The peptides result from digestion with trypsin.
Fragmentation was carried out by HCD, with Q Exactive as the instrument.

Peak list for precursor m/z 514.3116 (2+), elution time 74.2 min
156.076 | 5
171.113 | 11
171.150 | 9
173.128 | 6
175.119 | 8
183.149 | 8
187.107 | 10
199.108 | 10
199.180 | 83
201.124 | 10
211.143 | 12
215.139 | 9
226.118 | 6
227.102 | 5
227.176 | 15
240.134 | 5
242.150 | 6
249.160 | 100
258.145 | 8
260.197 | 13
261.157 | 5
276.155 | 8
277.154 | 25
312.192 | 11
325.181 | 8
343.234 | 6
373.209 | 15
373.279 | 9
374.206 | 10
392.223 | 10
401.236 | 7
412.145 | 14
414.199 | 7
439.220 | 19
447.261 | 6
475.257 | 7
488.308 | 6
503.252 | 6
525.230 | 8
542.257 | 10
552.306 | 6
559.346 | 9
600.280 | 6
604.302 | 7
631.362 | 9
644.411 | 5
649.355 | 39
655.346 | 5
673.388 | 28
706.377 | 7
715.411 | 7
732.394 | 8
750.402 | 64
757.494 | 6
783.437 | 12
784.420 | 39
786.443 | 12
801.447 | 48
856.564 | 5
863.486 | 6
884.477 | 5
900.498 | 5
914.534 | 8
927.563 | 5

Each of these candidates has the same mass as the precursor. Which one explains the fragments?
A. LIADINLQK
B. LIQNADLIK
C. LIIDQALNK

It is B, LIQNADLIK. How many b and y ions match? 3 for A, 9 for B and 4 for C.

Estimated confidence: 99%
Peak labels: [(199.180, "a(2)"), (227.176, "b(2)"), (260.197, "y(2)"), (373.279, "y(3)"), (392.223, "y(7)-H2O++"), (414.199, "int. NADL"), (488.308, "y(4)"), (559.346, "y(5)"), (655.346, "b(6)"), (673.388, "y(6)"), (783.437, "y(7)-H2O"), (784.420, "y(7)-NH3"), (801.447, "y(7)"), (914.534, "y(8)")]